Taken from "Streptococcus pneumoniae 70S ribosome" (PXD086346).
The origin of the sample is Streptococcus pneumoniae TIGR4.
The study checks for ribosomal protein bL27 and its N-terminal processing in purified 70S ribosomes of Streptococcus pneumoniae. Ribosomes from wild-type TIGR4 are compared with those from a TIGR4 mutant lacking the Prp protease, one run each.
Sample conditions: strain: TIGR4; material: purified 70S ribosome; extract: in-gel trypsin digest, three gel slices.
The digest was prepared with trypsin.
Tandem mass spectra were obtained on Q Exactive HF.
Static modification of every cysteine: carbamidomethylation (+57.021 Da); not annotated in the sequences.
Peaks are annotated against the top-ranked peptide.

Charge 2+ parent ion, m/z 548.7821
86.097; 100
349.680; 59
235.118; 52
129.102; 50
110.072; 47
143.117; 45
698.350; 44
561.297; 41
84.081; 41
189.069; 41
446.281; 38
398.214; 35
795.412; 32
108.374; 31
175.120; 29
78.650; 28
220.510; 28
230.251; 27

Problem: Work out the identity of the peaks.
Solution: 86.10 -> imm(L/I), 110.07 -> imm(H), 175.12 -> y1, 189.07 -> b2, 235.12 -> internal-PH, 349.68 -> y6++, 398.21 -> y7++, 446.28 -> y4, 561.30 -> y5, 698.35 -> y6, 795.41 -> y7

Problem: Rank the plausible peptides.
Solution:
#1 GMLPHN[+0.9840]TLGR: 0.95

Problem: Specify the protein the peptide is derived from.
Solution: Large ribosomal subunit protein uL13 (rplM, A0A0H2UNF0), residues 109 to 118.

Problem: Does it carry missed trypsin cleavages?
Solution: No missed cleavages.